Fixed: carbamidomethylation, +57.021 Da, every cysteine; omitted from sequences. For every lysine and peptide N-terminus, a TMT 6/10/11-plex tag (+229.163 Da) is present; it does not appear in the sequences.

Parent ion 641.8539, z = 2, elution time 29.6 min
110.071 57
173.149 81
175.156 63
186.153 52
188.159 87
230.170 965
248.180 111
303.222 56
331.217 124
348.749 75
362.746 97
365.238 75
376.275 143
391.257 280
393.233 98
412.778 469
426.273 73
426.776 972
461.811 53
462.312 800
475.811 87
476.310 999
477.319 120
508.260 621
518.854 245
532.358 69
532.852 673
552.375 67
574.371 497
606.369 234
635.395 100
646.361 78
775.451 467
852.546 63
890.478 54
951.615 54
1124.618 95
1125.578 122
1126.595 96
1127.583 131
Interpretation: YDPSNTK - 95%
Molecular formula: C51[13C]8H93N11[15N]2O18
Error: -3.0 ppm
Intensity explained: 26%
Cleavages seen: 4 of 6
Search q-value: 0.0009
From protein: Carbonic anhydrase (cahz, A0A669DDJ1)
Position in protein: 58-64
Observed mass: 1281.693 Da
Assignments: y1 at 376.275, y2 at 477.319, y5 at 775.451, y6 at 890.478, b1 at 393.233, b2 at 508.260, a1 at 365.238, tag ion at 230.170

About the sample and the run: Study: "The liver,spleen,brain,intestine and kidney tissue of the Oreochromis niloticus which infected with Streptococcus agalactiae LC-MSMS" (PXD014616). The sample material stems from Oreochromis niloticus niloticus. Recorded for this sample: fraction: 10. The digesting enzyme was trypsin. Measured on Q Exactive (HCD).